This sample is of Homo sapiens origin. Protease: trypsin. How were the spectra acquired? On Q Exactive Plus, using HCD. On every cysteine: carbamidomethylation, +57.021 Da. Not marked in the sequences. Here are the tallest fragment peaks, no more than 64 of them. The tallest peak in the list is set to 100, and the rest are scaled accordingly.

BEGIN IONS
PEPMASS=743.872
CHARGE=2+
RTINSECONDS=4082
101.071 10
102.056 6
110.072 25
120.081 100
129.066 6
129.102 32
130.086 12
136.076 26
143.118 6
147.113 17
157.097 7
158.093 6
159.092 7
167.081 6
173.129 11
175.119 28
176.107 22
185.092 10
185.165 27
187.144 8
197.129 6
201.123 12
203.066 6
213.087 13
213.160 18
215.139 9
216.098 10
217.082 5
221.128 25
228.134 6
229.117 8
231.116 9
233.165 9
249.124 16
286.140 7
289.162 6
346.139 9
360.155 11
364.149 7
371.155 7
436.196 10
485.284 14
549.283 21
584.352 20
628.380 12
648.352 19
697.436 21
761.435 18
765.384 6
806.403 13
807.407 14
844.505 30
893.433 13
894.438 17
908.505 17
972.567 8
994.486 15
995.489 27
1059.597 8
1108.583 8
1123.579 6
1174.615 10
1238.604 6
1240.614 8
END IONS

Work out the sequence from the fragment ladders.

A precursor at m/z 743.872 with charge 2+ means a neutral mass of 1485.729 Da.

y ions in order from the C-terminus, measured from water plus a proton (19.018):
y1 175.119: +156.101 = R
y2 289.162: +114.043 = N
y3 436.196: +147.034 = M(+15.99)
y4 549.283: +113.087 = L/I
y5 648.352: +99.069 = V
y6 761.435: +113.083 = L/I
y7 908.505: +147.070 = F
y9 1123.579: +215.074 = maybe N + T, or Q + S; order not shown
y10 1238.604: +115.025 = D
Spacing between the final y ion and MH+: 248.13 = maybe F + T; order not shown

Reading the b ions from the N-terminus, with a proton (1.007) as the start:
b2 249.124: +248.117 = maybe F + T; order not shown
b3 364.149: +115.025 = D

Partial sequence: <gap 248.117>D<gap 215.074>FLVLM[+15.9949]NR. L is written for L/I.

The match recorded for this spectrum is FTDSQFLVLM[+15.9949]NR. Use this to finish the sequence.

FT weighs 248.116, for the gap of 248.117.
SQ weighs 215.091, for the gap of 215.074.
The peptide's calculated mass is 1485.729 Da.

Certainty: 0.99
Peaks accounted for:
175.119	y1
289.162	y2
436.196	y3
549.283	y4
648.352	y5
761.435	y6
908.505	y7
1123.579	y9
1238.604	y10
249.124	b2
364.149	b3
158.093	y1-NH3
485.284	y4-CH4SO
584.352	y5-CH4SO
697.436	y6-CH4SO
844.505	y7-CH4SO
972.567	y8-CH4SO
1059.597	y9-CH4SO
1174.615	y10-CH4SO
231.116	b2-H2O
346.139	b3-H2O
221.128	a2
101.071	immonium Q
120.081	immonium F